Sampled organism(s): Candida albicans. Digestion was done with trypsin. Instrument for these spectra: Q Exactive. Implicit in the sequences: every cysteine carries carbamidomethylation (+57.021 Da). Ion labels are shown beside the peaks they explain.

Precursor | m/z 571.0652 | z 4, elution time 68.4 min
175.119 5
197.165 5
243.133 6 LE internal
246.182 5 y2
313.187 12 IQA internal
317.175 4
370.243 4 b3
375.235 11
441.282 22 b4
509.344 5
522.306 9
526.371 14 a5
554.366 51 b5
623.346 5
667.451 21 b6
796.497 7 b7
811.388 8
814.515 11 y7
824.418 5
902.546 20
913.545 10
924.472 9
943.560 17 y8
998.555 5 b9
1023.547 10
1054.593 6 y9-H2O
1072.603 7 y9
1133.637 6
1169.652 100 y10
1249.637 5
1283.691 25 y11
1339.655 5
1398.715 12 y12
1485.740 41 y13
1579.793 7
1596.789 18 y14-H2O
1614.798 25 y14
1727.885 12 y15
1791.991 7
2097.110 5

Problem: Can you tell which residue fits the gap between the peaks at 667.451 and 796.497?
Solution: The separation is 129.046, consistent with glutamate (E) at residue mass 129.043.

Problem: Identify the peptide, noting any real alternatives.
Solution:
  KIQAILESDNPEEALRDLVK (99%)

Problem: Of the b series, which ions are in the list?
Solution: b3, b4, b5, b6, b7 and b9.

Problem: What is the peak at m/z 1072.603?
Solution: At m/z 1072.603: y9, corresponding to the last 9 residues (EEALRDLVK), charge 1+.